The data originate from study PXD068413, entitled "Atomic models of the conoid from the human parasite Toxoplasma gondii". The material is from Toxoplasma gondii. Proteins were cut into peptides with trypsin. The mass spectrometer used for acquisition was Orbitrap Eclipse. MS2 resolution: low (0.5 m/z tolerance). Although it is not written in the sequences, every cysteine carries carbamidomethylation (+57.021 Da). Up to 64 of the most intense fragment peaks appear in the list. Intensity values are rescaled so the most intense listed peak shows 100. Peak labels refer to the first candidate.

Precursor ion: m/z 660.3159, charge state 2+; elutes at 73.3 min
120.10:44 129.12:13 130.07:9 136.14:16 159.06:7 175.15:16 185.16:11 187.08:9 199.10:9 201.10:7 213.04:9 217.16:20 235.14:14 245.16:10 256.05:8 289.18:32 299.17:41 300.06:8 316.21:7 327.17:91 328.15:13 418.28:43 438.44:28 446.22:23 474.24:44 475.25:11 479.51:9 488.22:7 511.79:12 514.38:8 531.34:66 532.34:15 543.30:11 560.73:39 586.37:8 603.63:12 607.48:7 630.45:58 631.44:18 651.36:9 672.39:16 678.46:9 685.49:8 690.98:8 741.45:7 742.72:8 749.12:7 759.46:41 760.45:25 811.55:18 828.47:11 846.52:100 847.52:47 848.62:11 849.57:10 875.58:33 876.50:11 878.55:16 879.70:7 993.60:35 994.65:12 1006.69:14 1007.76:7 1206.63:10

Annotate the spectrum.
- y1, 175.15
- y2, 289.18
- y3, 418.28
- y4, 531.34
- y5, 630.45
- y6, 759.46
- y7, 846.52
- y8, 993.60
- b2, 199.10
- b3, 256.05
- b4, 327.17
- b5, 474.24
- y4-NH3, 514.38
- y6-H2O, 741.45
- y7-H2O, 828.47
- y8-H2O(2+), 488.22
- b6-H2O, 543.30
- b7-H2O, 672.39
- a4, 299.17
- a5, 446.22
- parent-H2O(2+), 651.36
- immonium F, 120.10
- b5 isotope, 475.25
- y4 isotope, 532.34
- y5 isotope, 631.44
- y6 isotope, 760.45
- y7 isotope, 847.52
- y8 isotope, 994.65

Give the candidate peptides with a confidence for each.
[Gln->pyro-Glu]-QSGAFSEVLENR, almost certain, 99%

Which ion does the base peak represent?
The identity of the m/z 846.52 peak is y7: the last 7 residues (SEVLENR), charge 1+.